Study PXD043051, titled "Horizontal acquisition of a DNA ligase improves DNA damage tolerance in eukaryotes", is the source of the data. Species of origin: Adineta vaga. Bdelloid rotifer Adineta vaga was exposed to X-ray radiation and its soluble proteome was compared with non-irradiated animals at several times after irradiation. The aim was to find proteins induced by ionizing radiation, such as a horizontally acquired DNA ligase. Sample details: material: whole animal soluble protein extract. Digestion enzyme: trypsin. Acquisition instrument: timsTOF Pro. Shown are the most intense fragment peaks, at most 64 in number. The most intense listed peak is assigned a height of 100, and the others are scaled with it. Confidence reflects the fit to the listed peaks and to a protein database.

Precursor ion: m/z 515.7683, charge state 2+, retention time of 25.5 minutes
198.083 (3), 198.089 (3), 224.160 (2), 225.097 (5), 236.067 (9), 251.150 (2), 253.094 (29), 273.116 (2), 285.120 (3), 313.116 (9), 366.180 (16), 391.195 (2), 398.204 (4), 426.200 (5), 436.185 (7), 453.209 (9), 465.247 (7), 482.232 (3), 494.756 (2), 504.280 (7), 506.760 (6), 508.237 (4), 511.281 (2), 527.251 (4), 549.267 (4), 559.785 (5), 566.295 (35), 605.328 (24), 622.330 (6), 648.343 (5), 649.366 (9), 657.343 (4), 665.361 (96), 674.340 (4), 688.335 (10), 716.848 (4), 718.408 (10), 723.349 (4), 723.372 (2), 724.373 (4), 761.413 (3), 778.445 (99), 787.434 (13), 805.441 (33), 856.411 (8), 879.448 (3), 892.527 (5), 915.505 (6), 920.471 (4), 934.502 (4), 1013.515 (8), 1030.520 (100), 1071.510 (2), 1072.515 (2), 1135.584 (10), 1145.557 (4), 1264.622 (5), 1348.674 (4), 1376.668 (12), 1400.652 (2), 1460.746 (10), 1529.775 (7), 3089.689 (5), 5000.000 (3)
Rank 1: DHIVLYDR
Conf.: 0.99
Modified residues: none
Intensity explained: 47%
Bond coverage: 6 of 7
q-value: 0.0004
What each peak is:
198.083 3 unknown
198.089 3 unknown
224.160 2 unknown
225.097 5 a2
236.067 9 unknown
251.150 2 internal HI
253.094 29 b2
273.116 2 y2-NH3
285.120 3 unknown
313.116 9 unknown
366.180 16 b3
391.195 2 unknown
398.204 4 unknown
426.200 5 unknown
436.185 7 y3-NH3
453.209 9 y3
465.247 7 b4
482.232 3 unknown
494.756 2 unknown
504.280 7 unknown
506.760 6 precursor-H2O^2+
508.237 4 unknown
511.281 2 unknown
527.251 4 unknown
549.267 4 y4-NH3
559.785 5 unknown
566.295 35 y4
605.328 24 unknown
622.330 6 unknown
648.343 5 y5-NH3
649.366 9 unknown
657.343 4 unknown
665.361 96 y5
674.340 4 unknown
688.335 10 unknown
716.848 4 unknown
718.408 10 unknown
723.349 4 unknown
723.372 2 unknown
724.373 4 unknown
761.413 3 y6-NH3
778.445 99 y6
787.434 13 unknown
805.441 33 unknown
856.411 8 b7
879.448 3 unknown
892.527 5 unknown
915.505 6 y7
920.471 4 unknown
934.502 4 unknown
1013.515 8 unknown
1030.520 100 unknown
1071.510 2 unknown
1072.515 2 unknown
1135.584 10 unknown
1145.557 4 unknown
1264.622 5 unknown
1348.674 4 unknown
1376.668 12 unknown
1400.652 2 unknown
1460.746 10 unknown
1529.775 7 unknown
3089.689 5 unknown
5000.000 3 unknown